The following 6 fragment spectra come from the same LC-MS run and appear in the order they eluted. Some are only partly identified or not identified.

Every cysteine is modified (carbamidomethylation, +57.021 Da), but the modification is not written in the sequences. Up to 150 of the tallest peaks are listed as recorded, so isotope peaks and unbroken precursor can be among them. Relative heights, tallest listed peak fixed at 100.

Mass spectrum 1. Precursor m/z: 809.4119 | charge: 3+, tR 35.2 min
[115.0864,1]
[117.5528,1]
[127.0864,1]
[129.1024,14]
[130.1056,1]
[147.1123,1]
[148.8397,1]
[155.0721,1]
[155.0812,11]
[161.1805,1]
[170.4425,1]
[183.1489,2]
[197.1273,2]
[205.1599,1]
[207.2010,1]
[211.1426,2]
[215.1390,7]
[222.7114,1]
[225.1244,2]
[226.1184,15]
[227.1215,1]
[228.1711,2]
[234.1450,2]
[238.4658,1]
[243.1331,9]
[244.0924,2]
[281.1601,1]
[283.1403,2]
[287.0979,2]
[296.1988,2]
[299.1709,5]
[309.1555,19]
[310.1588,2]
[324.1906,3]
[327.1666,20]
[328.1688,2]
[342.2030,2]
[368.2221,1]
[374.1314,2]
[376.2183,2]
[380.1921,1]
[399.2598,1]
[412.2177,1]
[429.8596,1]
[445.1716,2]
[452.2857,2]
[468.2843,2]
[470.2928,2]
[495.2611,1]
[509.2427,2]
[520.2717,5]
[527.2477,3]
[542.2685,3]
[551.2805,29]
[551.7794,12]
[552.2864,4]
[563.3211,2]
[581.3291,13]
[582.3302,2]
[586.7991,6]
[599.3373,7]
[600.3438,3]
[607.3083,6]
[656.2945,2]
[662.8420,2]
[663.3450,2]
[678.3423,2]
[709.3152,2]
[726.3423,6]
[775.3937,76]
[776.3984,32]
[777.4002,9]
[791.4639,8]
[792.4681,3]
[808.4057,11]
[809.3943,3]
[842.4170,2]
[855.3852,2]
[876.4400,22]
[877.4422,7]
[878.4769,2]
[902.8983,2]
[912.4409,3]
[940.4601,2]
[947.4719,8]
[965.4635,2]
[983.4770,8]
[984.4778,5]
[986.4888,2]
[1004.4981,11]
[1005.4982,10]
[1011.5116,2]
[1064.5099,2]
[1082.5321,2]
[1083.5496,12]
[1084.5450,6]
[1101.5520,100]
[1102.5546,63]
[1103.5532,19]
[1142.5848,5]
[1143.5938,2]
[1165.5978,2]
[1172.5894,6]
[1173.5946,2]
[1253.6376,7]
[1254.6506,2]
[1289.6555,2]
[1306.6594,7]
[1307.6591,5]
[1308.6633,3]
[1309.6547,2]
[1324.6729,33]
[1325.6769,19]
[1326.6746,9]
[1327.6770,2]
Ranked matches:
#1 ELVKEPLSNDGAAPGATPASGSAASK as its M+1 isotope: 90%
Theoretical neutral mass: 2424.2132 Da
Matched intensity: 85%
Species: Homo sapiens
Fragment ions:
147.1123,y_1
234.1450,y_2
376.2183,y_4
520.2717,y_6
607.3083,y_7
678.3423,y_8
775.3937,y_9
876.4400,y_10
947.4719,y_11
1004.4981,y_12
1101.5520,y_13
551.2805,y_13²⁺
1172.5894,y_14
586.7991,y_14²⁺
243.1331,b_2
342.2030,b_3
470.2928,b_4
599.3373,b_5
1253.6376,b_12
1324.6729,b_13
662.8420,b_13²⁺
129.1024,y_1-H2O
986.4888,y_12-H2O
1083.5496,y_13-H2O
542.2685,y_13-H2O²⁺
225.1244,b_2-H2O
324.1906,b_3-H2O
452.2857,b_4-H2O
581.3291,b_5-H2O
791.4639,b_7-H2O
1306.6594,b_13-H2O
215.1390,a_2
127.0864,internal PG-CO
155.0812,internal PG
183.1489,internal PL-CO
211.1426,internal PL
226.1184,internal APG
228.1711,internal VK
244.0924,internal DGA
287.0979,internal NDG
327.1666,internal PGAT
374.1314,internal SNDG
412.2177,internal PLSN
468.2843,internal KEPL
527.2477,internal PLSND
130.1056,y_1-H2O 13C
227.1215,internal APG 13C
328.1688,internal PGAT 13C
551.7794,y_13²⁺ 13C
552.2864,y_13²⁺ 13C2
582.3302,b_5-H2O 13C
600.3438,b_5 13C
663.3450,b_13²⁺ 13C
776.3984,y_9 13C
777.4002,y_9 13C2
792.4681,b_7-H2O 13C
877.4422,y_10 13C
1005.4982,y_12 13C
1084.5450,y_13-H2O 13C
1102.5546,y_13 13C
1103.5532,y_13 13C2
1173.5946,y_14 13C
1254.6506,b_12 13C
1307.6591,b_13-H2O 13C
1308.6633,b_13-H2O 13C2
1325.6769,b_13 13C
1326.6746,b_13 13C2
1327.6770,b_13 13C3

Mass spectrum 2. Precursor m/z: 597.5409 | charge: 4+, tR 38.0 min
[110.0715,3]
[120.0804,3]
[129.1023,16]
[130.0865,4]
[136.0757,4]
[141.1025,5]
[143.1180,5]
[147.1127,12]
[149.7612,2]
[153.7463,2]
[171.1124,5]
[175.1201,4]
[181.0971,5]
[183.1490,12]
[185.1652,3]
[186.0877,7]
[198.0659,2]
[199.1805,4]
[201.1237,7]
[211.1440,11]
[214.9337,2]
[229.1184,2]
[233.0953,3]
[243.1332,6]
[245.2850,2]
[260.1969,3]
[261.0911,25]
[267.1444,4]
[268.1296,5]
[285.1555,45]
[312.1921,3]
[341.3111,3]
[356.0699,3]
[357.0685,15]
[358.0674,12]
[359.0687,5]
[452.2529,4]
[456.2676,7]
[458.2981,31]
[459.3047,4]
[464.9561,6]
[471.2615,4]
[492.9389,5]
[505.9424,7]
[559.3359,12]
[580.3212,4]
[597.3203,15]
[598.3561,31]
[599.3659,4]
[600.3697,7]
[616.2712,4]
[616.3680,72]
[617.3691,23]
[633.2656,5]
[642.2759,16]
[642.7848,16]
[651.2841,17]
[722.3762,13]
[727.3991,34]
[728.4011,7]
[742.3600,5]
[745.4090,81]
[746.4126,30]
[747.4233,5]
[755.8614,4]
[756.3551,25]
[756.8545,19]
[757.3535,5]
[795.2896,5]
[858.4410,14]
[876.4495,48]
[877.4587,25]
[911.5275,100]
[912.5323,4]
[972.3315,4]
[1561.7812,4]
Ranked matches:
#1 KLNDSDHQ(deam)SSTSPLMEGTPTIK: 70%
#2 KLN(deam)DSDHQSSTSPLMEGTPTIK: 20%
Species: Homo sapiens
Fragment ions under the best match:
147.1127,y_1
260.1969,y_2
458.2981,y_4
616.3680,y_6
745.4090,y_7
876.4495,y_8
471.2615,b_4
651.2841,b_12²⁺
756.3551,b_14²⁺
129.1023,y_1-H2O
130.0865,y_1-NH3
727.3991,y_7-H2O
858.4410,y_8-H2O
642.2759,b_12-H2O²⁺
183.1490,internal PL-CO
211.1440,internal PL
233.0953,internal ME-CO
261.0911,internal ME
312.1921,internal PTI
110.0715,imm. H
459.3047,y_4 13C
617.3691,y_6 13C
728.4011,y_7-H2O 13C
746.4126,y_7 13C
756.8545,b_14²⁺ 13C
757.3535,b_14²⁺ 13C2
877.4587,y_8 13C

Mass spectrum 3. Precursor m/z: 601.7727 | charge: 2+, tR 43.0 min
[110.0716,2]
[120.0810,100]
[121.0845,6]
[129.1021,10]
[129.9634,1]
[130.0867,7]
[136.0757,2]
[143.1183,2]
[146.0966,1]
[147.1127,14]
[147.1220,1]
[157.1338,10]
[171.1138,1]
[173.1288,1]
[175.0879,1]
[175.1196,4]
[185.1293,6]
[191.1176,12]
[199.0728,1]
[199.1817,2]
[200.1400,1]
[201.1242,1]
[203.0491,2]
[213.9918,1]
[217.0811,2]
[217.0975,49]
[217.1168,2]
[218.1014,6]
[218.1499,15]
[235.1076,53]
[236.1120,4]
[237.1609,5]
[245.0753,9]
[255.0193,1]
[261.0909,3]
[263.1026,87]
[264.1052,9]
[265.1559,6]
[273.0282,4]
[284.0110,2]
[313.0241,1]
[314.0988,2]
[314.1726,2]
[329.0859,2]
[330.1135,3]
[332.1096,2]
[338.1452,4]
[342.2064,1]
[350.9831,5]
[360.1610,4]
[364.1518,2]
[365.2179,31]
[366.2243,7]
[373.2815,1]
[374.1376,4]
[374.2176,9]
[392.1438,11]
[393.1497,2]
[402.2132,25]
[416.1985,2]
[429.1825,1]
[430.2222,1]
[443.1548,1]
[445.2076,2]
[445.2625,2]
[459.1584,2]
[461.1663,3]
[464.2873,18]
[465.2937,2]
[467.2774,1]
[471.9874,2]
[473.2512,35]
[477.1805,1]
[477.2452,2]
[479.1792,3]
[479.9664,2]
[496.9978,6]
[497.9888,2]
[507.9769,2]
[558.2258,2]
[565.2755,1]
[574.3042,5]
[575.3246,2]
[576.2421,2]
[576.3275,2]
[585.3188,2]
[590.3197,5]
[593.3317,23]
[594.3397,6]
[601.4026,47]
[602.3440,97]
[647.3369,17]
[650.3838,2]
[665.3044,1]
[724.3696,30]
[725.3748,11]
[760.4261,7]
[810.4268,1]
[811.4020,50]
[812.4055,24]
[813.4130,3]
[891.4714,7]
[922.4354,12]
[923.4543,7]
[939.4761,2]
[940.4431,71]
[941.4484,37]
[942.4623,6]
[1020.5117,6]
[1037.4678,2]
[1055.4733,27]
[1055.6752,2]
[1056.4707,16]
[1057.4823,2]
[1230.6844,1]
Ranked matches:
#1 FDESMQ(deam)VFAK: 99%
Theoretical neutral mass: 1201.5325 Da
Matched intensity: 61%
Species: Homo sapiens
Fragment ions:
147.1127,y_1
218.1499,y_2
365.2179,y_3
464.2873,y_4
593.3317,y_5
724.3696,y_6
811.4020,y_7
940.4431,y_8
1055.4733,y_9
263.1026,b_2
392.1438,b_3
479.1792,b_4
129.1021,y_1-H2O
130.0867,y_1-NH3
200.1400,y_2-H2O
201.1242,y_2-NH3
922.4354,y_8-H2O
1037.4678,y_9-H2O
374.1376,b_3-H2O
461.1663,b_4-H2O
235.1076,a_2
364.1518,a_3
199.0728,internal ES-H2O
217.0811,internal ES
245.0753,internal DE
261.0909,internal MQ(deam)
314.0988,internal DES-H2O
332.1096,internal DES
360.1610,internal MQ(deam)V
120.0810,imm. F
121.0845,imm. F 13C
236.1120,a_2 13C
264.1052,b_2 13C
366.2243,y_3 13C
393.1497,b_3 13C
465.2937,y_4 13C
594.3397,y_5 13C
725.3748,y_6 13C
812.4055,y_7 13C
813.4130,y_7 13C2
941.4484,y_8 13C
1056.4707,y_9 13C
1057.4823,y_9 13C2

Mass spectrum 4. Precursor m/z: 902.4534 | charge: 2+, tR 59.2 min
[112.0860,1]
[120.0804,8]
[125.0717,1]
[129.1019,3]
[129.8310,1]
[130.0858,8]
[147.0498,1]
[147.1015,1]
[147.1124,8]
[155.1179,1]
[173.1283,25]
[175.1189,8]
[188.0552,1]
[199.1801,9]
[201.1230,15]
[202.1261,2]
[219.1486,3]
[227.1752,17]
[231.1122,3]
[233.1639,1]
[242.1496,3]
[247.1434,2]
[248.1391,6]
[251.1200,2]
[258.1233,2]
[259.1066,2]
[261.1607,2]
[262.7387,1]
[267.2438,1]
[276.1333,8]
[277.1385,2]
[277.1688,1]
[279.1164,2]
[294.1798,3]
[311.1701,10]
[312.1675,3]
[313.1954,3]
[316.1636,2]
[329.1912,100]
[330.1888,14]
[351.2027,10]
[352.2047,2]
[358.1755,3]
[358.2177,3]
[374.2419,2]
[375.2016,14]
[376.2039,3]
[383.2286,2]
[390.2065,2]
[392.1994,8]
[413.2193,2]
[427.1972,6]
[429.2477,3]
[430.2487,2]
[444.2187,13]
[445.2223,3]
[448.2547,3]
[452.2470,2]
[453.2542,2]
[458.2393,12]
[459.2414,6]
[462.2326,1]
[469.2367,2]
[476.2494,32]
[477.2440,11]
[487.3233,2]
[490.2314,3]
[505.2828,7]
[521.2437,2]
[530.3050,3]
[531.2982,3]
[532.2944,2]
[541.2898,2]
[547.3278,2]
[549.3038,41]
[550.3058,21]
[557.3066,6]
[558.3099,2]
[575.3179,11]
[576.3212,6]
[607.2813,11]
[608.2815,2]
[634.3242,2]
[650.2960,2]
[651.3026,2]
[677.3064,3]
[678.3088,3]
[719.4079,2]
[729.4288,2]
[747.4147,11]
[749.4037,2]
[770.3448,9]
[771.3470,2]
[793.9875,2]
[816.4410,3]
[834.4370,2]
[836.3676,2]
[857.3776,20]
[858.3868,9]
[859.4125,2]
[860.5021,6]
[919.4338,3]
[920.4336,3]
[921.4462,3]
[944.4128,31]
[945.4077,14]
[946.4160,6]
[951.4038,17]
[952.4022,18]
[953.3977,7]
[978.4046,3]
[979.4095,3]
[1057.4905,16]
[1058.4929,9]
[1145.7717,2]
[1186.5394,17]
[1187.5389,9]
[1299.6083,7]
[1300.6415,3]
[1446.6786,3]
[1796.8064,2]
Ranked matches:
#1 LLMFLEISSYYDPGR: 99%
Theoretical neutral mass: 1802.8913 Da
Matched intensity: 51%
Species: Homo sapiens
Fragment ions:
175.1189,y_1
329.1912,y_3
444.2187,y_4
607.2813,y_5
770.3448,y_6
857.3776,y_7
944.4128,y_8
1057.4905,y_9
1186.5394,y_10
1299.6083,y_11
1446.6786,y_12
227.1752,b_2
358.2177,b_3
505.2828,b_4
747.4147,b_6
860.5021,b_7
312.1675,y_3-NH3
427.1972,y_4-NH3
199.1801,a_2
173.1283,internal IS-CO
201.1230,internal IS
233.1639,internal FL-CO
251.1200,internal MF-CO
261.1607,internal FL
279.1164,internal MF
392.1994,internal LMF
521.2437,internal MFLE
112.0860,imm. R-NH3
120.0804,imm. F
202.1261,internal IS 13C
445.2223,y_4 13C
608.2815,y_5 13C
771.3470,y_6 13C
858.3868,y_7 13C
945.4077,y_8 13C
946.4160,y_8 13C2
1058.4929,y_9 13C
1187.5389,y_10 13C

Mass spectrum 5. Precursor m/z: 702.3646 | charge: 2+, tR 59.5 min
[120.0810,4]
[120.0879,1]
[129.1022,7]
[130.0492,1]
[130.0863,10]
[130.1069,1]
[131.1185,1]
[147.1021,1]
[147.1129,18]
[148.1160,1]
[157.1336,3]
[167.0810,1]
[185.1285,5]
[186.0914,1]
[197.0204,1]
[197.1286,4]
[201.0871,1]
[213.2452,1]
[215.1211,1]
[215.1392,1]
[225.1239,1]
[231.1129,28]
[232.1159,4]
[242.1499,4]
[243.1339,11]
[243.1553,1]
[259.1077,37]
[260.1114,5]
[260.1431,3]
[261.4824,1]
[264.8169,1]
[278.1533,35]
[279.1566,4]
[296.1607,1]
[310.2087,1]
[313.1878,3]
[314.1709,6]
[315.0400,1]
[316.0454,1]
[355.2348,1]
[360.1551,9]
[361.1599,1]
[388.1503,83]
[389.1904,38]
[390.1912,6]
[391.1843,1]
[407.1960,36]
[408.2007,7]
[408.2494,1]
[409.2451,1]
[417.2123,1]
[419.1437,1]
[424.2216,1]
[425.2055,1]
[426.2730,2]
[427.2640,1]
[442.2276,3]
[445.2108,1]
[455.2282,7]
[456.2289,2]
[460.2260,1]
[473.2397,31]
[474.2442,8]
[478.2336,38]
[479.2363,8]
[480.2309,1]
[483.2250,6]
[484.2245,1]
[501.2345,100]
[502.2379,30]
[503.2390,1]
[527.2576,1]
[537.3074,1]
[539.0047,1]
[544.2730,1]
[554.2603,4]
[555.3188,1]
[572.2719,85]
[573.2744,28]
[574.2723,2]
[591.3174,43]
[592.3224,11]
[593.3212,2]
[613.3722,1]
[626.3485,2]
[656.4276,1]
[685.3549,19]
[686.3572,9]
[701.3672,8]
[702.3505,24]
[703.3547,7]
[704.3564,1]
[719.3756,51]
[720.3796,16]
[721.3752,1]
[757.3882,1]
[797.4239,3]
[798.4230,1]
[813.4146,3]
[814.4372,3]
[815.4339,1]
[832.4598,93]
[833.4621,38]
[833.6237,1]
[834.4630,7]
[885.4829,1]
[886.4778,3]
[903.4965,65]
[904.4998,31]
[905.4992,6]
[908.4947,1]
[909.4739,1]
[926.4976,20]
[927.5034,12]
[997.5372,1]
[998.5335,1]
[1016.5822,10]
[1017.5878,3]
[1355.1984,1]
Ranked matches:
#1 (pyro)-QFELALQLAEMK: 99%
Theoretical neutral mass: 1402.7166 Da
Matched intensity: 89%
Species: Homo sapiens
Fragment ions:
147.1129,y_1
278.1533,y_2
407.1960,y_3
478.2336,y_4
591.3174,y_5
719.3756,y_6
832.4598,y_7
903.4965,y_8
1016.5822,y_9
259.1077,b_2
388.1503,b_3
501.2345,b_4
572.2719,b_5
685.3549,b_6
813.4146,b_7
926.4976,b_8
997.5372,b_9
129.1022,y_1-H2O
130.0863,y_1-NH3
260.1431,y_2-H2O
460.2260,y_4-H2O
885.4829,y_8-H2O
886.4778,y_8-NH3
483.2250,b_4-H2O
554.2603,b_5-H2O
908.4947,b_8-H2O
909.4739,b_8-NH3
231.1129,a_2
360.1551,a_3
473.2397,a_4
544.2730,a_5
157.1336,internal LA-CO
185.1285,internal LA
201.0871,internal AE
215.1392,internal EL-CO
225.1239,internal EL-H2O
242.1499,internal LQ
243.1339,internal EL
296.1607,internal ELA-H2O
313.1878,internal ALQ
314.1709,internal ELA
355.2348,internal LQL
426.2730,internal LALQ
442.2276,internal QLAE
445.2108,internal LAEM
120.0810,imm. F
130.1069,y_1-H2O 13C
148.1160,y_1 13C
232.1159,a_2 13C
243.1553,internal LQ 13C
260.1114,b_2 13C
279.1566,y_2 13C
361.1599,a_3 13C
408.2007,y_3 13C
474.2442,a_4 13C
479.2363,y_4 13C
484.2245,b_4-H2O 13C
502.2379,b_4 13C
503.2390,b_4 13C2
573.2744,b_5 13C
574.2723,b_5 13C2
592.3224,y_5 13C
593.3212,y_5 13C2
686.3572,b_6 13C
720.3796,y_6 13C
833.4621,y_7 13C
834.4630,y_7 13C2
904.4998,y_8 13C
905.4992,y_8 13C2
927.5034,b_8 13C
998.5335,b_9 13C
1017.5878,y_9 13C

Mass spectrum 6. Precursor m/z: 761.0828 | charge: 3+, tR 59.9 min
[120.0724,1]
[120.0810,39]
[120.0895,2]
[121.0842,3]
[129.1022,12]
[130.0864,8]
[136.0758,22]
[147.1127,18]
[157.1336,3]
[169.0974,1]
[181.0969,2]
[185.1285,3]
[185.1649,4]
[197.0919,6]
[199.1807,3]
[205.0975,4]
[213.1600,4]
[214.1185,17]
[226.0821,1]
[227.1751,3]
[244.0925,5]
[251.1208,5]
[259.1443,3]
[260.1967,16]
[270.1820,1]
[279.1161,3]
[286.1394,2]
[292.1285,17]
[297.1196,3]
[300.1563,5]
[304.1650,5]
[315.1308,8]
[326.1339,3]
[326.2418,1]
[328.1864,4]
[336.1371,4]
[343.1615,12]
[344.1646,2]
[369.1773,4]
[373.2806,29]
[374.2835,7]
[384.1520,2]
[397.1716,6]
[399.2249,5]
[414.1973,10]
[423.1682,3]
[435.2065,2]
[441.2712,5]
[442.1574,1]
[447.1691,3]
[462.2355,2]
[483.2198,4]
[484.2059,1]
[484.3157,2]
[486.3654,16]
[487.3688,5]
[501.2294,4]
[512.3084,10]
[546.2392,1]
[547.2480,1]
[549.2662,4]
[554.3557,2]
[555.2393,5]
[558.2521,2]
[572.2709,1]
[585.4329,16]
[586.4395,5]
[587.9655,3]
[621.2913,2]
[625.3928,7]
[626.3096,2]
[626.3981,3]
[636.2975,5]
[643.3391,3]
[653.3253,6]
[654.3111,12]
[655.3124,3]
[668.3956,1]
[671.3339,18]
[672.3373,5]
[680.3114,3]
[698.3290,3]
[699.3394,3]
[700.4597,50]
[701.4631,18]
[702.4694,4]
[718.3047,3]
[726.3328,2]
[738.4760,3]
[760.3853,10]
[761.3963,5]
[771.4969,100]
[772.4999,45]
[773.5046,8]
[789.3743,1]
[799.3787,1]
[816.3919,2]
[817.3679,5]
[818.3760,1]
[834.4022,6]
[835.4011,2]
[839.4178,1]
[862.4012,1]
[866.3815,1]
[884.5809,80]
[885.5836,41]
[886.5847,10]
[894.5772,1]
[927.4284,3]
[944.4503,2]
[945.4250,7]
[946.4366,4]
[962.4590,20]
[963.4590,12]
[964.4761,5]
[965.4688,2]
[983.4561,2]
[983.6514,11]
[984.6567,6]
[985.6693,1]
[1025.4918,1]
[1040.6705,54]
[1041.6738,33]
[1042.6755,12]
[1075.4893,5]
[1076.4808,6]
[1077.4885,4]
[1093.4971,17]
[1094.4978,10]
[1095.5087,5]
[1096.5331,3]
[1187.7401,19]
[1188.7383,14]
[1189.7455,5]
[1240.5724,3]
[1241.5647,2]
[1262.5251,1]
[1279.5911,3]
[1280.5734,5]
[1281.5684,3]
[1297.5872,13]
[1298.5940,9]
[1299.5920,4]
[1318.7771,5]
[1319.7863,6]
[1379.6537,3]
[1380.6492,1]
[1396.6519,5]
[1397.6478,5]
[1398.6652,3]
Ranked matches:
#1 VNEASGLYQMFGVLADVILLK as its M+1 isotope: 90%
Theoretical neutral mass: 2279.2235 Da
Matched intensity: 88%
Species: Homo sapiens
Fragment ions:
147.1127,y_1
260.1967,y_2
373.2806,y_3
486.3654,y_4
585.4329,y_5
700.4597,y_6
771.4969,y_7
884.5809,y_8
983.6514,y_9
1040.6705,y_10
1187.7401,y_11
1318.7771,y_12
214.1185,b_2
343.1615,b_3
414.1973,b_4
501.2294,b_5
558.2521,b_6
671.3339,b_7
834.4022,b_8
962.4590,b_9
1093.4971,b_10
1240.5724,b_11
1297.5872,b_12
1396.6519,b_13
129.1022,y_1-H2O
130.0864,y_1-NH3
197.0919,b_2-NH3
326.1339,b_3-NH3
397.1716,b_4-NH3
483.2198,b_5-H2O
484.2059,b_5-NH3
653.3253,b_7-H2O
654.3111,b_7-NH3
816.3919,b_8-H2O
817.3679,b_8-NH3
944.4503,b_9-H2O
945.4250,b_9-NH3
1075.4893,b_10-H2O
1076.4808,b_10-NH3
643.3391,a_7
157.1336,internal LA-CO
185.1285,internal LA
185.1649,internal VL-CO
199.1807,internal IL-CO
205.0975,internal FG
213.1600,internal VL
226.0821,internal NE-H2O
227.1751,internal IL
244.0925,internal NE
251.1208,internal MF-CO
270.1820,internal GVL
279.1161,internal MF
286.1394,internal ADV
292.1285,internal YQ
297.1196,internal NEA-H2O
300.1563,internal LAD
304.1650,internal FGV
315.1308,internal NEA
326.2418,internal VIL
328.1864,internal DVI
336.1371,internal MFG
399.2249,internal VLAD
423.1682,internal YQM
435.2065,internal MFGV
441.2712,internal DVIL
462.2355,internal GLYQ
120.0810,imm. F
136.0758,imm. Y
121.0842,imm. F 13C
344.1646,b_3 13C
374.2835,y_3 13C
487.3688,y_4 13C
586.4395,y_5 13C
655.3124,b_7-NH3 13C
672.3373,b_7 13C
701.4631,y_6 13C
702.4694,y_6 13C2
772.4999,y_7 13C
773.5046,y_7 13C2
818.3760,b_8-NH3 13C
835.4011,b_8 13C
885.5836,y_8 13C
886.5847,y_8 13C2
946.4366,b_9-NH3 13C
963.4590,b_9 13C
984.6567,y_9 13C
1041.6738,y_10 13C
1042.6755,y_10 13C2
1077.4885,b_10-NH3 13C
1094.4978,b_10 13C
1095.5087,b_10 13C2
1188.7383,y_11 13C
1189.7455,y_11 13C2
1298.5940,b_12 13C
1299.5920,b_12 13C2
1319.7863,y_12 13C
1397.6478,b_13 13C

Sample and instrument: The analysed material came from Homo sapiens. The digestion used trypsin. Fragmentation technique: HCD.